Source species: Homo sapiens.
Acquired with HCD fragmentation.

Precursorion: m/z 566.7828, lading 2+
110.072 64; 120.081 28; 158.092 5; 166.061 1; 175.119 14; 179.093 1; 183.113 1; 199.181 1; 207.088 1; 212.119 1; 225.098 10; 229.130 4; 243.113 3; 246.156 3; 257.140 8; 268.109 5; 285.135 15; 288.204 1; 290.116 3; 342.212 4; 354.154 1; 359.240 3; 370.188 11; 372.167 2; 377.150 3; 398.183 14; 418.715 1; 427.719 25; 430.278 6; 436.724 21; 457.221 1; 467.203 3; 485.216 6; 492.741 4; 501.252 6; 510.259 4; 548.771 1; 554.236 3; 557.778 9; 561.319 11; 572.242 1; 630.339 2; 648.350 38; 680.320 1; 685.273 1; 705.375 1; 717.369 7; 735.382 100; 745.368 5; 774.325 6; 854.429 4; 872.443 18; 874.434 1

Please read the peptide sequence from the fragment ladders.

The precursor appears at m/z 566.7828 with charge 2+; its neutral mass is 1131.551 Da.

Reading from the C-terminal end, the y series starts at water plus a proton (19.018):
y1 175.119: +156.101 = R
y2 246.156: +71.037 = A
y3 359.240: +113.084 = L/I
y4 430.278: +71.038 = A
y5 561.319: +131.041 = M
y6 648.350: +87.031 = S
y7 735.382: +87.032 = S
y8 872.443: +137.061 = H
Between the last y ion and the whole peptide (MH+): 260.12 = a gap, perhaps L/I + M(+15.99), or P + Y

The b ladder begins at 1.007 (a proton) and is read from the N-terminus:
b? 398.183: +397.176 = a gap of unknown composition
b? 485.216: +87.033 = S
b? 572.242: +87.026 = S
b? 774.325: +202.083 = a gap, perhaps A + M, or T + T
Difference between MH+ less water and the last b ion: 340.22 = a gap of unknown composition

Partial sequence: [gap 260.12]HSSMALAR. L = Leu or Ile.

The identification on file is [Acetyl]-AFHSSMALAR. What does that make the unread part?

- [Acetyl]-AF: calculated 260.116, observed 260.12
Calculated mass 1131.550 Da; observed 1131.551 Da.

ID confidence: 99%
Labelled peaks:
175.119: y1
246.156: y2
359.240: y3
430.278: y4
561.319: y5
648.350: y6
735.382: y7
872.443: y8
436.724: y8^2
510.259: y9^2
398.183: b3
485.216: b4
572.242: b5
774.325: b7
158.092: y1-NH3
229.130: y2-NH3
342.212: y3-NH3
630.339: y6-H2O
717.369: y7-H2O
854.429: y8-H2O
427.719: y8-H2O^2
501.252: y9-H2O^2
243.113: b2-H2O
467.203: b4-H2O
554.236: b5-H2O
685.273: b6-H2O
370.188: a3
457.221: a4
557.778: precursor-H2O^2
207.088: HS-H2O internal
225.098: HS internal
257.140: FH-CO internal
285.135: FH internal
290.116: SMA internal
354.154: FHS-H2O internal
372.167: FHS internal
377.150: SSMA internal
110.072: imm(H)
120.081: imm(F)